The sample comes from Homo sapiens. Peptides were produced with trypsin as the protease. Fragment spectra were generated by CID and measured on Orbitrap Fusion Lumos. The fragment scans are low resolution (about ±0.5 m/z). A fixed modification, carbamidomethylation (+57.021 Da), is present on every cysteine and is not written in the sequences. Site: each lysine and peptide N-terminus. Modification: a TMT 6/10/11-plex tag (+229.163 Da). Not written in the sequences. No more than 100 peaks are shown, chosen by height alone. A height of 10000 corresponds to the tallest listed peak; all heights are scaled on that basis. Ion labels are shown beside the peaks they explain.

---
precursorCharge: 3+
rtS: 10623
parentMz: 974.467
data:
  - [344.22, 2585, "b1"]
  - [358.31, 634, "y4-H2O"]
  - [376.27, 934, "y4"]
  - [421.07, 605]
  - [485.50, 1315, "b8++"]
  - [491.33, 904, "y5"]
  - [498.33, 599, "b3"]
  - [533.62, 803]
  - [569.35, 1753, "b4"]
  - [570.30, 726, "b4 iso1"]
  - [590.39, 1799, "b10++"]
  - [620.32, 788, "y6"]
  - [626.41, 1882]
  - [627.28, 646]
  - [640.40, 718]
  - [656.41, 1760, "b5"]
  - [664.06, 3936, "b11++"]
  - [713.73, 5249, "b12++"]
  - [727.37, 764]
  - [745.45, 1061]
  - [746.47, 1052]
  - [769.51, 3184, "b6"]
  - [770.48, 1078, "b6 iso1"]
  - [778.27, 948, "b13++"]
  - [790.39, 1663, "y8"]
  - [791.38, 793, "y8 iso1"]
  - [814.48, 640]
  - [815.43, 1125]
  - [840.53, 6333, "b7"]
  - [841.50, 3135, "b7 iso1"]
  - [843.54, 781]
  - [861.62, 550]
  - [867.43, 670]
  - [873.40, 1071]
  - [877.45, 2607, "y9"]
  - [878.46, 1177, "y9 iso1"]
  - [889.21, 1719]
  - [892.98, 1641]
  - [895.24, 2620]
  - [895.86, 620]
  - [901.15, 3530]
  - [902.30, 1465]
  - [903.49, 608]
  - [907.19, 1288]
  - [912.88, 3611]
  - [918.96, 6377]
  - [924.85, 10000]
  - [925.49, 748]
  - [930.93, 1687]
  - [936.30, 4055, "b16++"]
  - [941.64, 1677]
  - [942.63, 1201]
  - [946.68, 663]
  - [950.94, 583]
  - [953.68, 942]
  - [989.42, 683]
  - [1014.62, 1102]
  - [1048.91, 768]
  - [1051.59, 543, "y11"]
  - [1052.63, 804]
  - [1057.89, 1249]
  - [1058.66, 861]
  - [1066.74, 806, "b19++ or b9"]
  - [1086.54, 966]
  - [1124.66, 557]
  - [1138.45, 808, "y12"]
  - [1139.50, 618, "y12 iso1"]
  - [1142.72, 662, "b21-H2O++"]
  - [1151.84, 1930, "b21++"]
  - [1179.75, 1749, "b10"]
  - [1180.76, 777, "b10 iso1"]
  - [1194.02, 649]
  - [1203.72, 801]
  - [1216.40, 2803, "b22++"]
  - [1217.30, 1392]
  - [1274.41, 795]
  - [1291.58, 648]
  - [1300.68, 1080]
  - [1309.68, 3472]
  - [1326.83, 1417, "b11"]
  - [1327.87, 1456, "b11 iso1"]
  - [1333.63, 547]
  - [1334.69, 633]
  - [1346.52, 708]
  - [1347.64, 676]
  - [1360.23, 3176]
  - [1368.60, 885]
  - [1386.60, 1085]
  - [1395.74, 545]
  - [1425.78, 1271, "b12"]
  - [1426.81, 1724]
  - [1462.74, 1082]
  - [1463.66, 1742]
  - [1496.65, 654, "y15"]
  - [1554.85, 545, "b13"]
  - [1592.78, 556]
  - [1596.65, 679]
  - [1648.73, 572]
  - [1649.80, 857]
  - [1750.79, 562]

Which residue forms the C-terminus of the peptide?
N = asparagine.

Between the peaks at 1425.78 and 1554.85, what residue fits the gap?
gap=129.07; residue=glutamate (E); residue mass=129.04

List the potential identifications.
NPGASLAEPLFVENDSSSSGLEDATAN, probability 0.99

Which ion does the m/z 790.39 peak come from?
The ion at m/z 790.39 is y8, corresponding to the last 8 residues (GLEDATAN), charge 1+.

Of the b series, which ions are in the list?
b1, b3, b4, b5, b6, b7, b8, b10, b11, b12, b13, b16, b21 and b22.

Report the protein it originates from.
Isoform D of Kinesin light chain 1 (KLC1, Q07866-10), residues 592 to 618.